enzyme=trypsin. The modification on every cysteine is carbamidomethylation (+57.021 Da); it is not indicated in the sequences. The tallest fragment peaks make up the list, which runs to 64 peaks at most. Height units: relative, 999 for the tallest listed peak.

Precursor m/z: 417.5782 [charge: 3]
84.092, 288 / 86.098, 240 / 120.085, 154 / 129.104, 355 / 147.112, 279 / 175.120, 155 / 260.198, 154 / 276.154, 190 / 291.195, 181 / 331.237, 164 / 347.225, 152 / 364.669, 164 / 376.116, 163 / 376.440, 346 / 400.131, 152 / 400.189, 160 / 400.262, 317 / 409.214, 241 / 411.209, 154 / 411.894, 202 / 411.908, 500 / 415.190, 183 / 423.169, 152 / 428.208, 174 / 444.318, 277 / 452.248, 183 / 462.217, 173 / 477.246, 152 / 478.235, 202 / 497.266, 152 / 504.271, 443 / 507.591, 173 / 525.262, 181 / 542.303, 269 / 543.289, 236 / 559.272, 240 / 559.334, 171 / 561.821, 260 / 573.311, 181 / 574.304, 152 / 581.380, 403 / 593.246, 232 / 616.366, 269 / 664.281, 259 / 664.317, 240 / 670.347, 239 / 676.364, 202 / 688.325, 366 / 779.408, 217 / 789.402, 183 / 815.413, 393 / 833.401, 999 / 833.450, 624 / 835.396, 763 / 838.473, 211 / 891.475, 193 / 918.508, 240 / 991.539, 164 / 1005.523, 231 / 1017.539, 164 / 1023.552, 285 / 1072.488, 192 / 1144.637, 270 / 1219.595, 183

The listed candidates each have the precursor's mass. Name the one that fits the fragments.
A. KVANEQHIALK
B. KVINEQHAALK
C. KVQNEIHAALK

It's A: KVANEQHIALK. Matched b and y ions stand at 12 for A, 6 for B and 6 for C.

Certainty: secure
Peak assignments: 411.908 [p-NH3^3], 581.380 [y5], 129.104 [y1-H2O], 1023.552 [y9], 147.112 [y1], 444.318 [y4], 542.303 [b5], 561.821 [y10^2], 86.098 [L/I immonium], 670.347 [b6], 838.473 [y7], 789.402 [b7-H2O], 291.195 [y5^2], 525.262 [b5-NH3], 331.237 [y3], 991.539 [b9], 260.198 [y2]